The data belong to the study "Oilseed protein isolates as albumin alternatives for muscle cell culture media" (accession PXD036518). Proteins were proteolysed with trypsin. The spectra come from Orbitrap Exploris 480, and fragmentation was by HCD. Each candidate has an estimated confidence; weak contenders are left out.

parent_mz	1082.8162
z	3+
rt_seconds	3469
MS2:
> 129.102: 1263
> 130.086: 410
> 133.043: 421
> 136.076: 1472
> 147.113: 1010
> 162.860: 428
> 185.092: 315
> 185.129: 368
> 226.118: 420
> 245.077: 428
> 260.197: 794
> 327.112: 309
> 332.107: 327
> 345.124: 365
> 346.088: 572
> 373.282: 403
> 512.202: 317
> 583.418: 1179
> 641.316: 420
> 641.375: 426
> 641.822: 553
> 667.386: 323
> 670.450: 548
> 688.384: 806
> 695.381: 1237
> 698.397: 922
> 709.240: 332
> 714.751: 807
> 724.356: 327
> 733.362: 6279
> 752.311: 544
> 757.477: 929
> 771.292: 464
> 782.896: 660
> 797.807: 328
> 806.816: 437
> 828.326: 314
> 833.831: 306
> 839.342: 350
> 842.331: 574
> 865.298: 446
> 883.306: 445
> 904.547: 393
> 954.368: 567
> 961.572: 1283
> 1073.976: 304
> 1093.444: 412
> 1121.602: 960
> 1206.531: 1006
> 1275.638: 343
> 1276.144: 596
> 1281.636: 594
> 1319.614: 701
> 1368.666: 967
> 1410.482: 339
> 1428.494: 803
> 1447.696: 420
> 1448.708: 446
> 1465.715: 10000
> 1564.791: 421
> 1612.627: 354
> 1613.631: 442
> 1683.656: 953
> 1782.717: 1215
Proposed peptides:
- YDKTDESDENDDLAAVPSC(cam)C(cam)GFSSPLLIK (confidence 99%)
Formula: C137H212N34O53S2 | Mass error: -3.5 ppm | Bonds covered: 16 of 28 | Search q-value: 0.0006 | Observed mass: 3245.427 Da
Labelled peaks: 147.113 y1 +K, 260.197 y2 +I, 373.282 y3 +L, 583.418 y5 +PL, 670.450 y6 +S, 757.477 y7 +S, 904.547 y8 +F, 961.572 y9 +G, 1121.602 y10 +C(cam), 1281.636 y11 +C(cam), 641.316 y11^2, 1368.666 y12 +S, 1465.715 y13 +P, 733.362 y13^2, 1564.791 y14 +V, 782.896 y14^2, 752.311 b6, 839.342 b7 +S, 954.368 b8 +D, 129.102 y1-18, 130.086 y1-17, 1447.696 y13-18, 724.356 y13-18^2, 1410.482 b12-17, 797.807 b14-17^2, 185.092 internal-PS, 185.129 internal-LA, 245.077 internal-DE, 327.112 internal-PSC(cam)-18, 332.107 internal-DES, 345.124 internal-PSC(cam), 709.240 internal-PSC(cam)C(cam)GF, 133.043 Imm-C(cam), 136.076 Imm-Y, 641.822 y11^2+i, 1448.708 y13-18+i